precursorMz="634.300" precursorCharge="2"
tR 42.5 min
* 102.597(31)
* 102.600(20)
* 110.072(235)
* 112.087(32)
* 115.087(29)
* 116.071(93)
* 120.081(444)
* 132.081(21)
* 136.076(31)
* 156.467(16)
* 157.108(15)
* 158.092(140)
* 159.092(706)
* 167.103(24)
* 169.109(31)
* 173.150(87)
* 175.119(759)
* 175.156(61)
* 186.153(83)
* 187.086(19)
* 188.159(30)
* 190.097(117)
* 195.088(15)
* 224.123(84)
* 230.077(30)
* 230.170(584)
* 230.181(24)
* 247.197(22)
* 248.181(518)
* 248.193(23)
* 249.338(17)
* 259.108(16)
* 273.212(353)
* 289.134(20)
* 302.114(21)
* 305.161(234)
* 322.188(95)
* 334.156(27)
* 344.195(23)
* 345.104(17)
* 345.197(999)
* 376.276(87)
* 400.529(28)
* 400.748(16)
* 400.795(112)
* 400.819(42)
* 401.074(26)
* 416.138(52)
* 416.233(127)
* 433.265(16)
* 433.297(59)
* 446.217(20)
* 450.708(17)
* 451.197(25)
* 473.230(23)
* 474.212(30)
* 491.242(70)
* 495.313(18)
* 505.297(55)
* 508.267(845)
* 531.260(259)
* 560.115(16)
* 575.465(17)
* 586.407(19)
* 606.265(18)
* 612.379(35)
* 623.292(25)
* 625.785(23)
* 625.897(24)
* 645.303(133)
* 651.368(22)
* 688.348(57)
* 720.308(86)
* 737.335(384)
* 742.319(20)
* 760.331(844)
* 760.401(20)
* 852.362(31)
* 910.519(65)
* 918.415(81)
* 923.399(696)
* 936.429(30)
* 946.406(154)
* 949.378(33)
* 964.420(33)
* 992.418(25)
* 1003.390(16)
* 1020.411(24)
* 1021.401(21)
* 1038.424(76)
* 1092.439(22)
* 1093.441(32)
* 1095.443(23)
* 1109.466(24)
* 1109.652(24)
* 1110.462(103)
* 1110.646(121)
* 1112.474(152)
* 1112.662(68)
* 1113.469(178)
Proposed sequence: [TMT6plex]-N[Deamidated]ADNDWFR [confident]
Mods: a TMT 6/10/11-plex tag on the N-terminus and deamidation on N1 | Chemical formula: C53[13C]4H79N14[15N]O18 | Share of listed intensity explained: 67% | Bond coverage: 7 of 7 | Neutral mass: 1266.585 Da | Residues whose order the peaks leave open: none
Explained peaks: 175.12 = y1, 322.19 = y2, 508.27 = y3, 623.29 = y4, 737.34 = y5, 852.36 = y6, 923.40 = y7, 345.20 = b1, 416.23 = b2, 531.26 = b3, 645.30 = b4, 760.33 = b5, 946.41 = b6, 157.11 = y1-H2O, 158.09 = y1-NH3, 305.16 = y2-NH3, 491.24 = y3-NH3, 606.27 = y4-NH3, 720.31 = y5-NH3, 742.32 = b5-H2O, 918.42 = a6, 625.79 = parent-NH3++, 230.08 = internal DN, 302.11 = internal DW, 334.16 = internal WF, 345.10 = internal DND, 416.14 = internal ADND, 112.09 = Imm-R-NH3, 120.08 = Imm-F, 159.09 = Imm-W, 230.17 = cleaved tag

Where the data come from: The sample was prepared from Rattus norvegicus. The digestion used trypsin. Fragment spectra were generated by HCD and measured on Q Exactive.